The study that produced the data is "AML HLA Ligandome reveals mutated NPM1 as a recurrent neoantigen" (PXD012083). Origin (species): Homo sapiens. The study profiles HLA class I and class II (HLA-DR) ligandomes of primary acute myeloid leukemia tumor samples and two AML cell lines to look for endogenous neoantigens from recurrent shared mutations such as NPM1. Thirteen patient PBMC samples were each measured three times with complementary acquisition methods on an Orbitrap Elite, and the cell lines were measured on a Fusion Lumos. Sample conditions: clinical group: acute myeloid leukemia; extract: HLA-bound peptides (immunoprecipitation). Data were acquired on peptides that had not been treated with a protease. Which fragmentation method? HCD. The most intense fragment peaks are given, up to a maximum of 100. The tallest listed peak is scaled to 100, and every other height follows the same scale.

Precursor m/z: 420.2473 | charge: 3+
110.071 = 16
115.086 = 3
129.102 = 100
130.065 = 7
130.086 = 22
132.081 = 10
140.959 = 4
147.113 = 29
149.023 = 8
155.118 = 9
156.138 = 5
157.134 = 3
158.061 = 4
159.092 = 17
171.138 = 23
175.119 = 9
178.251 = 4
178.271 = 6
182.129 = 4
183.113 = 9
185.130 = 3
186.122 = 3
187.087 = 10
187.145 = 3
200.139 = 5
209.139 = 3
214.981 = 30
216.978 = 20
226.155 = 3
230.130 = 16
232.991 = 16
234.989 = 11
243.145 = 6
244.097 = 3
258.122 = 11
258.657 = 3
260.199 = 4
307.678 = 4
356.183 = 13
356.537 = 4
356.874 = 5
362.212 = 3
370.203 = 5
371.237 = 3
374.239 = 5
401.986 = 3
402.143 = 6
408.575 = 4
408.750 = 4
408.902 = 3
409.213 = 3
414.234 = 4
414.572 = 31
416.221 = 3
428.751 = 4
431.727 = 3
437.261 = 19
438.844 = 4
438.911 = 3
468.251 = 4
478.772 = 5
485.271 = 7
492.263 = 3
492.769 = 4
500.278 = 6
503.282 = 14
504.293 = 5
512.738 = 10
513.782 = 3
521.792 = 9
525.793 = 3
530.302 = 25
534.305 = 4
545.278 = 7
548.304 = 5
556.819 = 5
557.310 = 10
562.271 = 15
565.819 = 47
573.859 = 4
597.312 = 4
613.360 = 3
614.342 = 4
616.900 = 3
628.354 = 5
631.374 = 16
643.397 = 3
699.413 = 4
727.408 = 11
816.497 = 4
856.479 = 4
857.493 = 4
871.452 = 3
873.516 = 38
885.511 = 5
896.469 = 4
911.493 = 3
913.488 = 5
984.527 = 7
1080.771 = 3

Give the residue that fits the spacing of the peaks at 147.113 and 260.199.
gap=113.086; residue=leucine or isoleucine (L/I); residue mass=113.084

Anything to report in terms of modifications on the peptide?
None.

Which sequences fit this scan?
KAWGGKKENLK (confident, 99%)

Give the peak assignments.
{"y1": 147.113, "y2": 260.199, "y3": 374.239, "y4": 503.282, "y5": 631.374, "y7": 816.497, "y7^2": 408.750, "y8": 873.516, "y8^2": 437.261, "y9^2": 530.302, "y10^2": 565.819, "b2": 200.139, "b6": 628.354, "b9^2": 500.278, "b10^2": 556.819, "y1-H2O": 129.102, "y1-NH3": 130.086, "y4-H2O": 485.271, "y5-H2O": 613.360, "y5-NH3": 614.342, "y5-NH3^2": 307.678, "y6-H2O^2": 371.237, "y8-NH3": 856.479, "y8-NH3^2": 428.751, "y9-NH3^2": 521.792, "y10-NH3^2": 557.310, "b2-H2O": 182.129, "b2-NH3": 183.113, "b10-NH3^2": 548.304, "precursor-NH3^3": 414.572, "GK internal": 186.122, "AW-CO internal": 230.130, "GGK internal": 243.145, "AW internal": 258.122, "immonium W": 159.092}

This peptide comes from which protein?
Fructose-bisphosphate aldolase A (ALDOA, P04075), residues 312 to 322.

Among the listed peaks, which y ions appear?
y1, y2, y3, y4, y5, y7, y8, y9 and y10.